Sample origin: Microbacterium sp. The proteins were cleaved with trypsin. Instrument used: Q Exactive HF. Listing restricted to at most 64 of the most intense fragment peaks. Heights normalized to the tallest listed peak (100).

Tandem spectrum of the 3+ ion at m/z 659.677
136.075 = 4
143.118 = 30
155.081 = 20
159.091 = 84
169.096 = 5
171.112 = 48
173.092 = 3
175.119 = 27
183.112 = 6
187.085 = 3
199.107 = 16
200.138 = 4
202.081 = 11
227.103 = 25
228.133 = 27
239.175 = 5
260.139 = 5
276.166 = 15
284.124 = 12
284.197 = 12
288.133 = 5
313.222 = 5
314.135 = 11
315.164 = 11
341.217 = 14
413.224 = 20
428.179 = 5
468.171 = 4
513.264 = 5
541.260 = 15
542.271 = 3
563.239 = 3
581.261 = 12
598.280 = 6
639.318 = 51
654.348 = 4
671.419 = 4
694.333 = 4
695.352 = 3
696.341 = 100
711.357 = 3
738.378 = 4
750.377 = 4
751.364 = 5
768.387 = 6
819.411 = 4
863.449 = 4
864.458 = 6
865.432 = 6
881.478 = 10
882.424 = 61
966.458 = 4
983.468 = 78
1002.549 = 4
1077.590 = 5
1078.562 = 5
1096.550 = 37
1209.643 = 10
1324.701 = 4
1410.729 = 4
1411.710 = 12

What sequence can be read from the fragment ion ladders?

The precursor ion at m/z 659.677 carries charge 3+, so its neutral mass is 1976.009 Da.

Reading the y ions from the C-terminus, with water plus a proton (19.018) as the start:
y1 175.119: +156.101 = R
y2 276.166: +101.047 = T
y3 413.224: +137.058 = H
y4 542.271: +129.047 = E
y5 639.318: +97.047 = P
y6 696.341: +57.023 = G
y7 882.424: +186.083 = W
y8 983.468: +101.044 = T
y9 1096.550: +113.082 = L/I
y10 1209.643: +113.093 = L/I
Step from the final y ion to the whole peptide (MH+): 767.37 = an open gap

In the b series, reading runs from the N-terminus and begins at a proton (1.007):
b2 171.112: +170.105 = a gap that fits A + V, or G + L/I (order open)
b3 284.197: +113.085 = L/I
b4 341.217: +57.020 = G
b? 654.348: +313.131 = an open gap
b? 768.387: +114.039 = N
b? 881.478: +113.091 = L/I

That gives {170.105}LG{313.131}NLLTWGPEHTR; these steps do not settle the rest. Leu and Ile weigh the same, so both are written L.

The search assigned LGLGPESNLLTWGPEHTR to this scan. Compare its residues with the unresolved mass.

170.105 Da is LG, whose residues add up to 170.106.
313.131 Da is PES, whose residues add up to 313.127.
Whole peptide: calculated 1976.012 Da, measured 1976.009.

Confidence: almost certain
Labelled peaks: 143.118 [a2], 155.081 [GP internal], 159.091 [imm. W], 171.112 [b2], 175.119 [y1], 199.107 [PE-CO internal], 200.138 [NL-CO internal], 202.081 [SN internal], 227.103 [PE internal], 228.133 [NL internal], 260.139 [TW-CO internal], 276.166 [y2], 284.124 [GPE internal], 284.197 [b3], 288.133 [TW internal], 313.222 [a4], 314.135 [PES internal], 315.164 [SNL internal], 341.217 [b4], 413.224 [y3], 428.179 [PESN internal], 541.260 [PESNL internal], 542.271 [y4], 639.318 [y5], 654.348 [b7], 696.341 [y6], 750.377 [b8-H2O], 751.364 [b8-NH3], 768.387 [b8], 863.449 [b9-H2O], 881.478 [b9], 882.424 [y7], 983.468 [y8], 1077.590 [b11-H2O], 1078.562 [b11-NH3], 1096.550 [y9], 1209.643 [y10]